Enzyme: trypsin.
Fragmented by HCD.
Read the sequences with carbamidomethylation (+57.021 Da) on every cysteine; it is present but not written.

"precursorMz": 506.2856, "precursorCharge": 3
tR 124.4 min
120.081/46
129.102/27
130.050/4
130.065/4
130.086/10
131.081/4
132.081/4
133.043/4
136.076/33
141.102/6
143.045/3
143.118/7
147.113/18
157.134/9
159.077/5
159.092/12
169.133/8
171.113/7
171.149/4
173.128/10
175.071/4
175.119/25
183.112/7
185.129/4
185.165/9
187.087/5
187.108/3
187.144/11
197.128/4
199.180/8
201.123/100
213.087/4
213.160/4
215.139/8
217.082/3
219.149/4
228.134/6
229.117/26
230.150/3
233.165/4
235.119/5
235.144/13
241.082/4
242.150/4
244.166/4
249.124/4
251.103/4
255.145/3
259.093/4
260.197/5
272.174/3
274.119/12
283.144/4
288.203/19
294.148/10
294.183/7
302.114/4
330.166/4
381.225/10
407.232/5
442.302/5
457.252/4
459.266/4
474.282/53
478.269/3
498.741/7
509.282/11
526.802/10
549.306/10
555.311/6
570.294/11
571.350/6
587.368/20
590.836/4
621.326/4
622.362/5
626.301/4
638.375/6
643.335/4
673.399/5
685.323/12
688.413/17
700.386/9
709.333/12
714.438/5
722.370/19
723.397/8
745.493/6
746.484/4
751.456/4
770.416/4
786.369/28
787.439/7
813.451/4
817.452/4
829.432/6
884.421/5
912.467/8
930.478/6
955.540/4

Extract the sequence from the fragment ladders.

Precursor record: m/z 506.2856 | charge 3+ | neutral mass 1515.835 Da.

With water plus a proton (19.018) as the starting point, the y ladder from the C-terminus reads:
y1 175.119: +156.101 = R
y2 288.203: +113.084 = L/I
y3 474.282: +186.079 = W
y4 587.368: +113.086 = L/I
y5 688.413: +101.045 = T
y6 817.452: +129.039 = E
Final y -> MH+: 699.39 = a gap that this step does not resolve

Reading the b ions from the N-terminus, with a proton (1.007) as the start:
b 442.302: +441.295 = a gap that this step does not resolve
b 571.350: +129.048 = E
b 700.386: +129.036 = E
b 829.432: +129.046 = E
b 930.478: +101.046 = T

These singly charged ions give only part of the sequence: [441.295]EEETLWLR. L is written for L/I.

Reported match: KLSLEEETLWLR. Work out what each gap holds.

- KLSL: calculated 441.295, observed 441.295
Total: 1515.830 Da calculated, 1515.835 Da from the precursor.

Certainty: firm
Peak identities: 159.092 immonium W | 175.119 y1 | 288.203 y2 | 294.183 y4++ | 330.166 internal SLE | 442.302 b4 | 457.252 y3-NH3 | 474.282 y3 | 571.350 b5 | 587.368 y4 | 688.413 y5 | 700.386 b6 | 817.452 y6 | 829.432 b7 | 912.467 b8-H2O | 930.478 b8